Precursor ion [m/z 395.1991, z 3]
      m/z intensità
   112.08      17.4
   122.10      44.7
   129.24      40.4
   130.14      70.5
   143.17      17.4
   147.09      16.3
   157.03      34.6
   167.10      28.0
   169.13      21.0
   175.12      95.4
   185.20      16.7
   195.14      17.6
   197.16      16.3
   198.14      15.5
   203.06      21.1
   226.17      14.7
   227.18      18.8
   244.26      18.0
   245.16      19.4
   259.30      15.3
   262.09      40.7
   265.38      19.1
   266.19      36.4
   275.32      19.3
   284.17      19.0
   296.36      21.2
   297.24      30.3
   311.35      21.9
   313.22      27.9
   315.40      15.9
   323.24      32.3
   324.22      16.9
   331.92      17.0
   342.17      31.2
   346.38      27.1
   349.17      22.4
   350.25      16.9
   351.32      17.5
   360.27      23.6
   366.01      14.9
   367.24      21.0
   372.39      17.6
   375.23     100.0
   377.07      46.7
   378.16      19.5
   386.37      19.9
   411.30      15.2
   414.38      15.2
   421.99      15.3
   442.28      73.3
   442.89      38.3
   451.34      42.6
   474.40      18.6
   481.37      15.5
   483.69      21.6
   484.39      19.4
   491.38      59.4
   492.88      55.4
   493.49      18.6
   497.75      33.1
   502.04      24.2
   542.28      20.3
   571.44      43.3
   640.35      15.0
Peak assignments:
- y1-H2O, 157.03
- y1, 175.12
- b2, 203.06
- y2, 262.09
- y3, 375.23
- y4, 474.40
- y8²⁺, 491.38
- y5, 571.44
Proposed sequence: TTSRS[+79.9663]PVLSR [0.85]; or TTS[+79.9663]RSPVLSR [0.15]
Elemental formula: C45H83N16O19P; Precursor error: -0.3 ppm; Bond coverage: 6 of 9; From protein: Mitogen-activated protein kinase kinase kinase kinase 4 (MAP4K4, O95819); Position in protein: 627-636; Stretches of unproven order: S3-S5

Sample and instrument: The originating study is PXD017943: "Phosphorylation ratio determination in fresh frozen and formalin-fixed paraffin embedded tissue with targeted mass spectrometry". Source species: Homo sapiens. Sample details: material: formalin-fixed paraffin-embedded brain tissue; clinical group: normal brain. Spectrometer: Orbitrap Fusion Lumos. Low-resolution MS/MS; allow 0.5 m/z on fragment masses.